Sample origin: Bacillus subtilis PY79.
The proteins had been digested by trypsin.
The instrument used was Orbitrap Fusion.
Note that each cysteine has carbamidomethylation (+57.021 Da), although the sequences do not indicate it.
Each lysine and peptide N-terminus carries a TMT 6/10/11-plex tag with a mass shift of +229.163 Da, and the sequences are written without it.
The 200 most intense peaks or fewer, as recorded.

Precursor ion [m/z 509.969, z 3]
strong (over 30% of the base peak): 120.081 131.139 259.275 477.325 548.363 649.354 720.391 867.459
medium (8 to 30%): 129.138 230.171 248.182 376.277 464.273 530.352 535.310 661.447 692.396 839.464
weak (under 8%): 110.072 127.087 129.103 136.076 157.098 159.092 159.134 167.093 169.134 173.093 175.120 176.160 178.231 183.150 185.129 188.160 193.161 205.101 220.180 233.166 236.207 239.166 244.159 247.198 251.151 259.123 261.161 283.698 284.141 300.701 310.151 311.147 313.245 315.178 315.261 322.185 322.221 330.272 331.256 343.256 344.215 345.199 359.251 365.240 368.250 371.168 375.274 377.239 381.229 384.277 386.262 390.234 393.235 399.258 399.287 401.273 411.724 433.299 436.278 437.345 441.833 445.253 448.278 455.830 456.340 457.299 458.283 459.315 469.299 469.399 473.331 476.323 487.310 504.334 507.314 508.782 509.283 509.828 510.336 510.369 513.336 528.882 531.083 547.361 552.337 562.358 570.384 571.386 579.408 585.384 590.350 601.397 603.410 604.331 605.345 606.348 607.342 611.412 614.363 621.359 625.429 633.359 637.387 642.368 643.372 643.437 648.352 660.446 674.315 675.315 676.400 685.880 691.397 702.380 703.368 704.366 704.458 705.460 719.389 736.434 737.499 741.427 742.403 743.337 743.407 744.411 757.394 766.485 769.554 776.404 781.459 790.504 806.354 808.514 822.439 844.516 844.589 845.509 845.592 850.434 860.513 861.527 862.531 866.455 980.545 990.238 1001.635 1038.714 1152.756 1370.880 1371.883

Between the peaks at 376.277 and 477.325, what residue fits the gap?
gap=101.048; residue=threonine (T); residue mass=101.048

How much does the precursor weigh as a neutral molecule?
1526.885 Da, obtained as 3 × (m/z − 1.00728).

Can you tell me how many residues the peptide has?
Residue count: 10.

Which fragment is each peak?
120.081 -> F immonium | 129.138 -> reporter | 131.139 -> reporter | 136.076 -> Y immonium | 173.093 -> internal-AT | 185.129 -> internal-LA | 230.171 -> whole tag | 233.166 -> internal-FL-CO | 239.166 -> y(2) 2+ | 261.161 -> internal-FL | 322.221 -> y(4)-H2O 2+ | 359.251 -> y(1)-NH3 | 365.240 -> a(1) | 376.277 -> y(1) | 393.235 -> b(1) | 436.278 -> a(2) | 459.315 -> y(2)-H2O | 464.273 -> b(2) | 477.325 -> y(2) | 507.314 -> a(3) | 530.352 -> y(3)-H2O | 535.310 -> b(3) | 548.363 -> y(3) | 621.359 -> a(4) | 643.437 -> y(4)-H2O | 649.354 -> b(4) | 661.447 -> y(4) | 692.396 -> a(5) | 702.380 -> b(5)-H2O | 703.368 -> b(5)-NH3 | 704.366 -> b(5)-NH3 isotope | 720.391 -> b(5) | 790.504 -> y(5)-H2O | 808.514 -> y(5) | 839.464 -> a(6) | 850.434 -> b(6)-NH3 | 867.459 -> b(6) | 980.545 -> b(7)

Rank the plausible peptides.
YAANAFLATK [very high]